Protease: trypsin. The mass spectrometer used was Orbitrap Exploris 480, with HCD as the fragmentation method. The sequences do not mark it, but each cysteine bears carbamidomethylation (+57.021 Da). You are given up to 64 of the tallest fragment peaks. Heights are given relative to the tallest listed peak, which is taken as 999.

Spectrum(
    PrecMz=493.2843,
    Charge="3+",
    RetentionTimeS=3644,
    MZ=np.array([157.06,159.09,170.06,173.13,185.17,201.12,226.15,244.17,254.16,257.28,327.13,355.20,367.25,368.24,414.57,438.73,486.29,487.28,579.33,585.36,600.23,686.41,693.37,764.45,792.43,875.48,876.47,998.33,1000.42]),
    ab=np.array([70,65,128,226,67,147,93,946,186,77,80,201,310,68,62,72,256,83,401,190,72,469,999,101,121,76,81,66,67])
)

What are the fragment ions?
[(244.17, "y2"), (486.29, "y4"), (585.36, "y5"), (686.41, "y6"), (254.16, "b2"), (367.25, "b3"), (579.33, "b5"), (693.37, "b6"), (792.43, "b7"), (226.15, "y2-H2O"), (355.20, "y3-H2O"), (875.48, "b8-H2O"), (438.73, "b8-NH3²⁺"), (764.45, "a7"), (487.28, "prec-H2O³⁺"), (173.13, "int. VT-CO"), (201.12, "int. VT"), (327.13, "int. PDN"), (876.47, "b8-H2O 13C")]

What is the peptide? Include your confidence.
1. RPLPDNVTVLEPK (very high)

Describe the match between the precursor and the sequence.
The error is +0.7 ppm, given a calculated m/z of 493.2840.